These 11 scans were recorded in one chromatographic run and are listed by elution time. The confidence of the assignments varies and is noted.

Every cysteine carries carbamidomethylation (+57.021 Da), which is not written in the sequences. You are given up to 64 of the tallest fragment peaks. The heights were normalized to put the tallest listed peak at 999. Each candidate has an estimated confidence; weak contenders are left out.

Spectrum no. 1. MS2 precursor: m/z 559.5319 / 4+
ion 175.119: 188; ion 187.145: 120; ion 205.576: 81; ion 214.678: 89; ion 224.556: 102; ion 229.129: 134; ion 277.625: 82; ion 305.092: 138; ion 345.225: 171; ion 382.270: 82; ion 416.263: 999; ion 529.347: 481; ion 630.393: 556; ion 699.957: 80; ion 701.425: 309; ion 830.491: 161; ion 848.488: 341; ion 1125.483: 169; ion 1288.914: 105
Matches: {"KVDHEDSQDAYVFATIAVAR": "probable"}
Marked peaks: 175.119 -> y1, 229.129 -> y2-NH3, 345.225 -> y3, 416.263 -> y4, 529.347 -> y5, 630.393 -> y6, 701.425 -> y7, 830.491 -> y8-H2O, 1125.483 -> b10

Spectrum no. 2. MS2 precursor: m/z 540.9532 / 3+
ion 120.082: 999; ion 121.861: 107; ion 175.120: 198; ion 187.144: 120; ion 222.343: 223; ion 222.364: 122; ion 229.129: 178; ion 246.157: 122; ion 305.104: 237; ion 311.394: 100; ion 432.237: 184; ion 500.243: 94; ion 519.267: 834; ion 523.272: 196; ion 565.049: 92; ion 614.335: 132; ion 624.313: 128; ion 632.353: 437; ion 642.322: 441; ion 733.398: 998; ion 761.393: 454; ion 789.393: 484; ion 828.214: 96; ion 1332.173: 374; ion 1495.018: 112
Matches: {"ELRDQFVTISWAR": "confident"}
Marked peaks: 120.082 -> Imm-F, 175.120 -> y1, 229.129 -> y2-NH3, 246.157 -> y2, 432.237 -> y3, 519.267 -> y4, 614.335 -> y5-H2O, 624.313 -> b5-H2O, 632.353 -> y5, 642.322 -> b5, 733.398 -> y6, 761.393 -> a6, 789.393 -> b6

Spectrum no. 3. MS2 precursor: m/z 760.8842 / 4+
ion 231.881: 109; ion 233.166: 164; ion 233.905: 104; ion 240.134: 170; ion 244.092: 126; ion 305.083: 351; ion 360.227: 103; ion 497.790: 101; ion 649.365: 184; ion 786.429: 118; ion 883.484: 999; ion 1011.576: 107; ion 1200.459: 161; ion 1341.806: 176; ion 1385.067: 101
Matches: {"GVGDQEEGGQQDLVFIVEEKPHPLYTR": "possible"}
Marked peaks: 244.092 -> internal DQ, 360.227 -> internal LVF, 649.365 -> y5, 786.429 -> y6, 883.484 -> y7, 1011.576 -> y8, 1200.459 -> b12

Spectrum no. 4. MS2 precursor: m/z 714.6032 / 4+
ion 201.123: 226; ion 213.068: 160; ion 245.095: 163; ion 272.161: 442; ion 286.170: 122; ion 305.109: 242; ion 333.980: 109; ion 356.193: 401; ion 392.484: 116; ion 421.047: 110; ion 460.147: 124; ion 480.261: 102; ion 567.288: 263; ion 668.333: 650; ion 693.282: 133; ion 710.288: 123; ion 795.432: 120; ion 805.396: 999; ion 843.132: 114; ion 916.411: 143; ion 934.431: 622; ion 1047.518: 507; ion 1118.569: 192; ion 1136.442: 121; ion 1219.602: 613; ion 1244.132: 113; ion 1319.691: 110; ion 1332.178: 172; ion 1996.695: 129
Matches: {"CPSDLHPM[+15.9949]AQLSLAVTALEHTSSFAR": "probable"}
Marked peaks: 201.123 -> internal LS, 245.095 -> internal PM[+15.9949], 272.161 -> internal SLA, 460.147 -> b4, 480.261 -> y4, 567.288 -> y5, 668.333 -> y6, 710.288 -> b6, 805.396 -> y7, 916.411 -> y8-H2O, 934.431 -> y8, 1047.518 -> y9, 1118.569 -> y10, 1136.442 -> b10-NH3, 1219.602 -> y11

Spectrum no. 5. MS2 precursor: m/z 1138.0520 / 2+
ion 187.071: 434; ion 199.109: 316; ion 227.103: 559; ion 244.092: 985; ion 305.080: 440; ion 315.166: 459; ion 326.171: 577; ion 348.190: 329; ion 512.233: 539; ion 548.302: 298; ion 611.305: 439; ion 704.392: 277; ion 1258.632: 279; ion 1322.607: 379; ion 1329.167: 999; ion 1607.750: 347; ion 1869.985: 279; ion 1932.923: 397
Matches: {"GEGVPEVGEVWGVEM[+15.9949]GVSLGSGK": "probable"}
Marked peaks: 187.071 -> b2, 244.092 -> b3, 315.166 -> internal LGSG, 326.171 -> internal VPE, 348.190 -> y4, 512.233 -> internal PEVGE, 548.302 -> y6, 611.305 -> internal PEVGEV, 704.392 -> y8, 1258.632 -> y13-CH4SO, 1932.923 -> y19

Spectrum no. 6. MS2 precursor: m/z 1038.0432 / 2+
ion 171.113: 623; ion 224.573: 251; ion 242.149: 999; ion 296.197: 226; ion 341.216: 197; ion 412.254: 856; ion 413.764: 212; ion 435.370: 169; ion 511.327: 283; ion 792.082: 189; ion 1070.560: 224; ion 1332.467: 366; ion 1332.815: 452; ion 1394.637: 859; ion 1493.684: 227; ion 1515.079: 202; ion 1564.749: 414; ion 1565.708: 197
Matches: {"AVALGVAVGSGYLYETTFEK": "probable"}
Marked peaks: 171.113 -> b2, 242.149 -> b3, 341.216 -> internal VALG, 412.254 -> b5, 511.327 -> b6, 1394.637 -> y12, 1564.749 -> y14

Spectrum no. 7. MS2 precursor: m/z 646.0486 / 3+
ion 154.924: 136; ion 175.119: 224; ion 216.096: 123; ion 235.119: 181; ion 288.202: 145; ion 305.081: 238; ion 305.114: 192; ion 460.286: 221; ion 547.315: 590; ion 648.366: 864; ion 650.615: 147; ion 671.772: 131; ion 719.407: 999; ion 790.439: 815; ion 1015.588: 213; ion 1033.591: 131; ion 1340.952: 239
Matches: {"TSVLPHLLTAIAATSTALR": "probable"}
Marked peaks: 175.119 -> y1, 235.119 -> internal PH, 288.202 -> y2, 460.286 -> y4, 547.315 -> y5, 648.366 -> y6, 719.407 -> y7, 790.439 -> y8, 1015.588 -> b10-H2O, 1033.591 -> b10

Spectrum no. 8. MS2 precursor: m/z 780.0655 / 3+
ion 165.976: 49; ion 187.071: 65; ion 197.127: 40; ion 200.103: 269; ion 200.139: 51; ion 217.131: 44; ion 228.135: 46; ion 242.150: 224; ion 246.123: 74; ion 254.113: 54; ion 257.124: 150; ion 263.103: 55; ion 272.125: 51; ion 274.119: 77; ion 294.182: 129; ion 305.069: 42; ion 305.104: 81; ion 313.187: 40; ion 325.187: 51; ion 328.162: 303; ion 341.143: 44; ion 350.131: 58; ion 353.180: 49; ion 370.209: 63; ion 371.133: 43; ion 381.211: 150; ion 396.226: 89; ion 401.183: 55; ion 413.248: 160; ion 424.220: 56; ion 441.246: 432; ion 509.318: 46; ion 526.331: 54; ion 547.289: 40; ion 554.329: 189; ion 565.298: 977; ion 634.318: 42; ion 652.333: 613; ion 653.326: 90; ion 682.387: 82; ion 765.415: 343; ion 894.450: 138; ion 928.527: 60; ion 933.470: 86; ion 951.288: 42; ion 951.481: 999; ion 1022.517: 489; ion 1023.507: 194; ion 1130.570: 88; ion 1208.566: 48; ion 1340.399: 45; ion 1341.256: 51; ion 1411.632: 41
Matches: {"AGAQIIQVFDSWAGELSPSSFK": "confident"}
Marked peaks: 187.071 -> internal GE, 200.103 -> b3, 200.139 -> internal QV-CO, 228.135 -> internal QV, 242.150 -> internal QI, 246.123 -> internal SW-CO, 254.113 -> internal SPS-H2O, 257.124 -> internal GAQ, 263.103 -> internal FD, 272.125 -> internal SPS, 274.119 -> internal SW, 294.182 -> y2, 313.187 -> internal AQI, 328.162 -> b4, 370.209 -> internal GAQI, 381.211 -> y3, 413.248 -> a5, 424.220 -> b5-NH3, 441.246 -> b5, 526.331 -> a6, 547.289 -> y5-H2O, 554.329 -> b6, 565.298 -> y5, 634.318 -> y6-H2O, 652.333 -> y6, 682.387 -> b7, 765.415 -> y7, 894.450 -> y8, 928.527 -> b9, 933.470 -> y9-H2O, 951.481 -> y9, 1022.517 -> y10

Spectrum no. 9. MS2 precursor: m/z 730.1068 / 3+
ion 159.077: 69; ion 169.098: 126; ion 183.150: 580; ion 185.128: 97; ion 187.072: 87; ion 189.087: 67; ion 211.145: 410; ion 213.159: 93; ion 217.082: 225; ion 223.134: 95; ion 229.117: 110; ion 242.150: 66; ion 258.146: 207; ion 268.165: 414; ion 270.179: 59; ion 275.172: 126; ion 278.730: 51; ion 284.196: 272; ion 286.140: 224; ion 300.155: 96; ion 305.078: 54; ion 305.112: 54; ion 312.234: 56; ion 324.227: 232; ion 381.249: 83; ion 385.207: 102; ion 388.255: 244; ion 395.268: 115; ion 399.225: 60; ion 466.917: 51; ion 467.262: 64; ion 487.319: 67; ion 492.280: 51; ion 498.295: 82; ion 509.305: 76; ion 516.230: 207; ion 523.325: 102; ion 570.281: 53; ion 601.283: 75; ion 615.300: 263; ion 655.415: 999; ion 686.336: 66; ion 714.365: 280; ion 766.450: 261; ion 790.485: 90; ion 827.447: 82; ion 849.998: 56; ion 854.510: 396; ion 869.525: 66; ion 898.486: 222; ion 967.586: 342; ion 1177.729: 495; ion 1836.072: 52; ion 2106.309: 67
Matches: {"TDIDAVVIALPILAQPAVIQK": "confident"}
Marked peaks: 159.077 -> internal DA-CO, 169.098 -> internal PA, 183.150 -> internal LP-CO, 185.128 -> internal IA, 187.072 -> internal DA, 189.087 -> a2, 211.145 -> internal LP, 213.159 -> internal VI, 217.082 -> b2, 229.117 -> internal DI, 242.150 -> internal IQ, 258.146 -> y2-NH3, 268.165 -> internal PAV, 270.179 -> internal AVV, 275.172 -> y2, 284.196 -> internal VIA, 286.140 -> internal DAV, 300.155 -> internal IDA, 324.227 -> internal LPI, 381.249 -> internal PAVI, 385.207 -> internal DAVV, 388.255 -> y3, 395.268 -> internal IALP, 399.225 -> internal IDAV, 487.319 -> y4, 509.305 -> internal PAVIQ, 516.230 -> b5, 523.325 -> internal PILAQ, 615.300 -> b6, 655.415 -> y6, 714.365 -> b7, 766.450 -> y7-NH3, 827.447 -> b8, 854.510 -> y8, 898.486 -> b9, 967.586 -> y9, 1177.729 -> y11

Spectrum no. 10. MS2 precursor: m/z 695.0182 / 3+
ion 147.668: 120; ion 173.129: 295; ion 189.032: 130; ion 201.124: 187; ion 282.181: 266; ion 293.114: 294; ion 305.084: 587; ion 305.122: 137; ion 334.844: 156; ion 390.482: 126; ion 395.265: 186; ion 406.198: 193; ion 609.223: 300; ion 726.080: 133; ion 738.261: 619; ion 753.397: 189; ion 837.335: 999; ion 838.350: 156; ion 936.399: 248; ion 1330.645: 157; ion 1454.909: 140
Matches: {"SLYELFPLALVVECCGGR": "probable"}
Marked peaks: 173.129 -> a2, 201.124 -> b2, 282.181 -> internal PLA, 293.114 -> internal YE, 395.265 -> internal PLAL, 406.198 -> internal LYE, 609.223 -> y5, 738.261 -> y6, 837.335 -> y7, 936.399 -> y8, 1330.645 -> y12

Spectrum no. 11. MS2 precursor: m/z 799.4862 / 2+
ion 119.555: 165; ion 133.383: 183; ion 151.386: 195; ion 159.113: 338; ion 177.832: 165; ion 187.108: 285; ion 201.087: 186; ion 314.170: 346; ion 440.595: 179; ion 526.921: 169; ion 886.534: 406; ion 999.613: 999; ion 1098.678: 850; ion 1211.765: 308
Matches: {"SVAELVIAEIITLAR": "probable"}
Marked peaks: 159.113 -> a2, 187.108 -> b2, 201.087 -> internal AE, 314.170 -> internal AEL, 886.534 -> y8, 999.613 -> y9, 1098.678 -> y10, 1211.765 -> y11

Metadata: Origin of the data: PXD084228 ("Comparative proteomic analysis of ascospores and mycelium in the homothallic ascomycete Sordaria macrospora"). Species: Sordaria macrospora. The proteins underwent trypsin digestion. These are HCD spectra acquired on Q Exactive HF.